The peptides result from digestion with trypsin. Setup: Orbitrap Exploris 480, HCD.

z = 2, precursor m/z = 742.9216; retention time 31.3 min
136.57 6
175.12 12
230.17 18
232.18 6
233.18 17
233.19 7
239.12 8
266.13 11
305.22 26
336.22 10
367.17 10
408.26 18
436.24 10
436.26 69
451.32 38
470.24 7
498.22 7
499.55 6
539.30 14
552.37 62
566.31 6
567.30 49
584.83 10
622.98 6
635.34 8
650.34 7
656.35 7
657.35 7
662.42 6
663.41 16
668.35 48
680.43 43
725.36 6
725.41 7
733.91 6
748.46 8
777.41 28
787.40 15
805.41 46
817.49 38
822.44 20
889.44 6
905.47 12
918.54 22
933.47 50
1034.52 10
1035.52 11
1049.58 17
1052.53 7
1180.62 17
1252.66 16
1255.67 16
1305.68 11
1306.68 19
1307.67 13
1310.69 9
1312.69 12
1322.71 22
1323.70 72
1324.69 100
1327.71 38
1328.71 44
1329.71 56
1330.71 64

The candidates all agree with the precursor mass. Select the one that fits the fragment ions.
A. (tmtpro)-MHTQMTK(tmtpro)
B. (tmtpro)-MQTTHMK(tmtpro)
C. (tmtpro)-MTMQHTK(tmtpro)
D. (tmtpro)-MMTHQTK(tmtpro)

D, peptide (tmtpro)-MMTHQTK(tmtpro). Compare the matched b and y ions: 6 for A, 4 for B, 8 for C and 12 for D.

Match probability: 0.99
Fragment assignments:
int TH 239.12
int HQ 266.13
cleaved tag 305.22
int THQ 367.17
a1+ 408.26
b1+ 436.26
y1+ 451.32
int MTHQ 498.22
a2+ 539.30
y2+ 552.37
b2+ 567.30
b3-H2O+ 650.34
y3-H2O+ 662.42
y3-NH3+ 663.41
b3+ 668.35
y3+ 680.43
prec-H2O++ 733.91
a4+ 777.41
b4-H2O+ 787.40
b4+ 805.41
y4+ 817.49
a5+ 905.47
y5+ 918.54
b5+ 933.47
b6+ 1034.52
b6+ 13C 1035.52
y6+ 1049.58